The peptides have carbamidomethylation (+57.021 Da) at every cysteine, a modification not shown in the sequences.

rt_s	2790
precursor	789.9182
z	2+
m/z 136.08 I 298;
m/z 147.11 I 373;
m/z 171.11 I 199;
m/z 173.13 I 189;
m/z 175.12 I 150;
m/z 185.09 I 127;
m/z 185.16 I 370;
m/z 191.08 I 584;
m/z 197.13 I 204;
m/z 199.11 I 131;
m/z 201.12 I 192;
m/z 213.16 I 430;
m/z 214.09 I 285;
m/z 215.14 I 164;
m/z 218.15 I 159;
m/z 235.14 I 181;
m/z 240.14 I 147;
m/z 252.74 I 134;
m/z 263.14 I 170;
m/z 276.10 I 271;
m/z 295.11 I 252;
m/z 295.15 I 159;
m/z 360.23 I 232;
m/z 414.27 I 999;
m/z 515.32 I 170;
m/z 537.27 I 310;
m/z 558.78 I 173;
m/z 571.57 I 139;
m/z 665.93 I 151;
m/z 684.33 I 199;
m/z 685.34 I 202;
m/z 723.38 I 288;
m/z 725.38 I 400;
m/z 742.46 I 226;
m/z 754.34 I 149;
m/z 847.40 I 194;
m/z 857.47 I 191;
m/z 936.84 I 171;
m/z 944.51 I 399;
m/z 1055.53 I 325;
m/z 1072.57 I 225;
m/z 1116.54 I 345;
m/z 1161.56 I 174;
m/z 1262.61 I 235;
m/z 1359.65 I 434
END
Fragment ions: 414.27 is y4; 213.16 is b2; 944.51 is y10; 147.11 is y1; 185.16 is a2; 1055.53 is y11-NH3; 1262.61 is b12; 360.23 is b3; 742.46 is y8; 1072.57 is y11; 201.12 is y2-NH3; 857.47 is y9; 515.32 is y5; 218.15 is y2
Peptide call: VLFM[+15.9949]QSDGGLTPVAK - 99%
Molecular formula: C70H115N17O22S; Theoretical neutral mass: 1577.8123 Da; Explained intensity: 39%; Bond coverage: 11 of 14

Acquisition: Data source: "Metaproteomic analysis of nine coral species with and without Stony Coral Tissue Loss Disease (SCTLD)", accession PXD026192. Experimental condition: organism: Diploria labyrinthiformis; material: coral nubbin (tissue with skeleton). Peptides were generated by digestion with trypsin. Recorded on Orbitrap Fusion Lumos.